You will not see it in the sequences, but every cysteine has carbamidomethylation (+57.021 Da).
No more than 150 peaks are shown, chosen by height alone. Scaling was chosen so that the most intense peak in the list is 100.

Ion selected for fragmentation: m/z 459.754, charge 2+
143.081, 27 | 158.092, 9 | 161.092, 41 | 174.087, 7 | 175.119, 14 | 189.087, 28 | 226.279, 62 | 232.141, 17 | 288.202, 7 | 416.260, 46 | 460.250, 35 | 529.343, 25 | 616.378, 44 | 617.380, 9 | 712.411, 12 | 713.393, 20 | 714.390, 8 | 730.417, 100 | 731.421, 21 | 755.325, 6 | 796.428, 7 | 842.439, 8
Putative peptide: STNSIQIR
How sure: high, 99%
Runners-up: none
Source protein: Coatomer subunit alpha (CHLRE_13g565850v5, A0A2K3CZA0) | Position in protein: 432-439 | Species: Chlamydomonas reinhardtii | Order taken from the database: S1-T2
Identified fragments: [(730.417, "y6"), (416.260, "y3"), (616.378, "y5"), (161.092, "a2"), (189.087, "b2"), (529.343, "y4"), (731.421, "y6 isotope"), (713.393, "y6-NH3"), (175.119, "y1"), (712.411, "y6-H2O"), (158.092, "y1-NH3"), (617.380, "y5 isotope"), (714.390, "y6-NH3 isotope"), (288.202, "y2")]

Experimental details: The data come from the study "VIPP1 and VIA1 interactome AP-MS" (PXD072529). The study covers Synechocystis sp. PCC 6803 and Chlamydomonas reinhardtii. Sample conditions: extract: co-immunoprecipitation eluate, in-gel trypsin digest. Enzyme used for proteolysis: trypsin. The peptide ions were fragmented by HCD.